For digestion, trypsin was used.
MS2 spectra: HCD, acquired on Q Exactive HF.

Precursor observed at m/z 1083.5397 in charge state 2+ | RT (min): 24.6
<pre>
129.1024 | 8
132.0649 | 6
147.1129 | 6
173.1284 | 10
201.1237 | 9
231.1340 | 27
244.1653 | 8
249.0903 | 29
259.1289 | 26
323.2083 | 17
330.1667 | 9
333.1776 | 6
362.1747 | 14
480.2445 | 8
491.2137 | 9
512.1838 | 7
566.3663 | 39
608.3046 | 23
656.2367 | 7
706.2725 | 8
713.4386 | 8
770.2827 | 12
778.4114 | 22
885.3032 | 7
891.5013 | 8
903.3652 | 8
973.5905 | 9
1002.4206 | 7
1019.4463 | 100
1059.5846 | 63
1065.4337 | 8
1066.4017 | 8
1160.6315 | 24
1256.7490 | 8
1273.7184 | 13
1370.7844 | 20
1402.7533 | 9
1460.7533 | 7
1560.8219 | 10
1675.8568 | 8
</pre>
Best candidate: M[+15.9949]TLEDGTELTPALGIGAFADK
Conf.: 99%
Mods: oxidation on M1
Molecular formula: C94H152N22O34S
Calculated monoisotopic mass: 2165.0562 Da
Intensity explained: 41%
Bond coverage: 14 of 20
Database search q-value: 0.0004
Order taken from the database: M1-T2, G6-T7, P11-A12, G14-I15, G16-A17, A19-D20
Ion assignments: y1 = 147.1129, y3 = 333.1776, y4 = 480.2445, y6 = 608.3046, y8 = 778.4114, y9 = 891.5013, y11 = 1059.5846, y12 = 1160.6315, y13 = 1273.7184, y14 = 1402.7533, y16 = 1560.8219, y17 = 1675.8568, b2 = 249.0903, b3 = 362.1747, b4 = 491.2137, y1-H2O = 129.1024